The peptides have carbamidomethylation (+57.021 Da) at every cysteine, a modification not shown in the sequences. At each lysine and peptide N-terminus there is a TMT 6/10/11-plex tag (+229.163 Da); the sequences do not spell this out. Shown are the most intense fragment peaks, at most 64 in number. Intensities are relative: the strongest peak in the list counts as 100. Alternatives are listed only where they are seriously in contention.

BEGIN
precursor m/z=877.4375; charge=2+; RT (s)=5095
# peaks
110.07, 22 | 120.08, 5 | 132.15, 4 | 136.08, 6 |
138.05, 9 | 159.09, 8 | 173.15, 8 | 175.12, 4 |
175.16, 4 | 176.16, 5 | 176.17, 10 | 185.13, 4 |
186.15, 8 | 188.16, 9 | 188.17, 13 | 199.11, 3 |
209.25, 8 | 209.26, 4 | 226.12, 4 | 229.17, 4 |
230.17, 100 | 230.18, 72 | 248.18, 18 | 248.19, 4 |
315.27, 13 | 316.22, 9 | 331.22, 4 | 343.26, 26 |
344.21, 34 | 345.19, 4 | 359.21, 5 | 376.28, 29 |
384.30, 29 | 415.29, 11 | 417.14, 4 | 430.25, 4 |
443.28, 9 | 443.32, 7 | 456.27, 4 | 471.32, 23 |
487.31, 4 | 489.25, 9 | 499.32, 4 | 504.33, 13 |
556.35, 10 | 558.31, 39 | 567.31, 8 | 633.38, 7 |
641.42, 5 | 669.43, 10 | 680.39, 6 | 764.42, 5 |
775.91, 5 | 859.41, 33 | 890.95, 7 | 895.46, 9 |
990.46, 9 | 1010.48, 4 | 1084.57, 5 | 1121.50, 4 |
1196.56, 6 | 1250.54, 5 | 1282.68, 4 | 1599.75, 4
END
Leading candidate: NVDWDMMEQK (prob. 99%)
Chemical formula: C70[13C]8H122N16[15N]2O23S2; Monoisotopic mass: 1752.8581 Da; Mass error: +1.4 ppm; Bonds covered: 9 of 9; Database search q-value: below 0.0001; From protein: Protein kinase C iota type (PRKCI, P41743); Species: Homo sapiens
Fragment annotation:
* 159.09 = immonium W
* 230.17 = tag ion
* 316.22 = a1
* 344.21 = b1
* 376.28 = y1
* 415.29 = a2
* 417.14 = internal-DWD
* 443.28 = b2
* 487.31 = y2-17
* 504.33 = y2
* 558.31 = b3
* 633.38 = y3
* 764.42 = y4
* 859.41 = b5
* 895.46 = y5
* 990.46 = b6
* 1010.48 = y6
* 1121.50 = b7
* 1196.56 = y7
* 1250.54 = b8

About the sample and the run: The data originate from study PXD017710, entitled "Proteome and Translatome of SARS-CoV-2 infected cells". The biological material was derived from Homo sapiens. Experimental condition: run type: fraction series; material: cells; fraction: 4. The proteins were cleaved with trypsin. Fragmentation by HCD; spectra measured on Q Exactive HF.